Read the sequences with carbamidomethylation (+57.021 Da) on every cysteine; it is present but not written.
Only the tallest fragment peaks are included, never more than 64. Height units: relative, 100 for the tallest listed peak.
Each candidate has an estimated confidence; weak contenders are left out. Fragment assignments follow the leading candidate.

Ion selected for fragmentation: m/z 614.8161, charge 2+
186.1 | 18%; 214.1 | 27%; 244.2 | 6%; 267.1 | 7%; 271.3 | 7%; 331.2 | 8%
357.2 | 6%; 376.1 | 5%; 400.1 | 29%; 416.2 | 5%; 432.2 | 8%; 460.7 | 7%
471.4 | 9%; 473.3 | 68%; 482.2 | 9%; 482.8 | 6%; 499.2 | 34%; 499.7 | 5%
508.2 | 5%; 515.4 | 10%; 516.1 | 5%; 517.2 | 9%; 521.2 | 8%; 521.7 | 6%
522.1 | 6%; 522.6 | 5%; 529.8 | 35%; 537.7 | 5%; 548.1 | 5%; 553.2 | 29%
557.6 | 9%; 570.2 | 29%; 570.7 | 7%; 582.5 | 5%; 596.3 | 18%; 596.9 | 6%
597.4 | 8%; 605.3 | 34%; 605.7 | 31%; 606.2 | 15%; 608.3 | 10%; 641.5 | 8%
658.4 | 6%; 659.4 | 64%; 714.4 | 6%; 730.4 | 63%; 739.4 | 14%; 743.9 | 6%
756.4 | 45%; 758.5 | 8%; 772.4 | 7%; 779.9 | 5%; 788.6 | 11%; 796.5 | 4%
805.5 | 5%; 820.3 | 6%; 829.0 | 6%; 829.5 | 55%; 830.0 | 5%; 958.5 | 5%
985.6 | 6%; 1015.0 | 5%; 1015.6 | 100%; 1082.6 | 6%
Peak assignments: 376.1 (y4), 473.3 (y5), 659.4 (y6), 730.4 (y7), 829.5 (y8), 958.5 (y9), 1015.6 (y10), 214.1 (b2), 271.3 (b3), 400.1 (b4), 499.2 (b5), 570.2 (b6), 756.4 (b7), 1082.6 (b11), 482.2 (b5-17), 553.2 (b6-17), 739.4 (b7-17), 186.1 (a2), 605.3 (parent-18^2)
Top hit: NVGEVAWPAGTK [high, 99%]
Modified residues: none
Chemical formula: C55H85N15O17
Bond coverage: 8 of 11
Protein: PB1 domain-containing protein (AB1Y20_000513, A0AB34KAM6)
Protein's organism: Prymnesium parvum
Measured neutral mass: 1227.618 Da

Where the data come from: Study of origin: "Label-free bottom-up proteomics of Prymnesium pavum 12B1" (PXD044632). The sample analysed here came from Prymnesium parvum. Sample details: strain: 12B1; material: lyophilized cell pellet; extract: tryptic peptides (urea/SDS lysate). The sample was digested using trypsin. Instrument: Orbitrap Fusion (fragmentation by CID). The fragment scans are low resolution (about ±0.5 m/z).